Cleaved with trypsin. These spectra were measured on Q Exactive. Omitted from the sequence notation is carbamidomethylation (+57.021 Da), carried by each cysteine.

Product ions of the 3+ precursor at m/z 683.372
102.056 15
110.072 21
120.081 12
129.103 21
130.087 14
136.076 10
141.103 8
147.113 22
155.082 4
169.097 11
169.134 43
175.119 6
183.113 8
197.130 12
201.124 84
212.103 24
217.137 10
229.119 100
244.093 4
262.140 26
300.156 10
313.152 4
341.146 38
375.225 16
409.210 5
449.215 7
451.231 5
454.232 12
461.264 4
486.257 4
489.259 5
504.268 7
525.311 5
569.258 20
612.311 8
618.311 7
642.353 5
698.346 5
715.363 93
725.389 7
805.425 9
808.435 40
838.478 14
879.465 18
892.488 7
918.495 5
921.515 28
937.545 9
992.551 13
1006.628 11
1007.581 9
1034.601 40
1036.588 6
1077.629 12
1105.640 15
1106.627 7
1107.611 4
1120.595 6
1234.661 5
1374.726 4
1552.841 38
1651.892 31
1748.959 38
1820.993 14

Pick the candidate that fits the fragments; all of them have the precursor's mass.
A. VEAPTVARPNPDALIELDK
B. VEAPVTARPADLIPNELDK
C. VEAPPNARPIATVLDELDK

VEAPVTARPADLIPNELDK, labeled B.

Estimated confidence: 98%
Identified fragments:
| m/z | ion |
|---|---|
| 102.056 | imm(E) |
| 129.103 | y1-H2O |
| 130.087 | y1-NH3 |
| 141.103 | internal AP-CO |
| 147.113 | y1 |
| 169.097 | internal AP |
| 169.134 | internal PV-CO |
| 197.130 | internal PV |
| 201.124 | a2 |
| 212.103 | internal PN |
| 229.119 | b2 |
| 244.093 | internal NE |
| 262.140 | y2 |
| 300.156 | b3 |
| 341.146 | internal PNE |
| 375.225 | y3 |
| 454.232 | internal IPNE |
| 461.264 | b9^2+ |
| 486.257 | y4-H2O |
| 504.268 | y4 |
| 569.258 | internal PNELD |
| 618.311 | y5 |
| 715.363 | y6 |
| 921.515 | b9 |
| 992.551 | b10 |
| 1552.841 | y14 |
| 1651.892 | y15 |
| 1748.959 | y16 |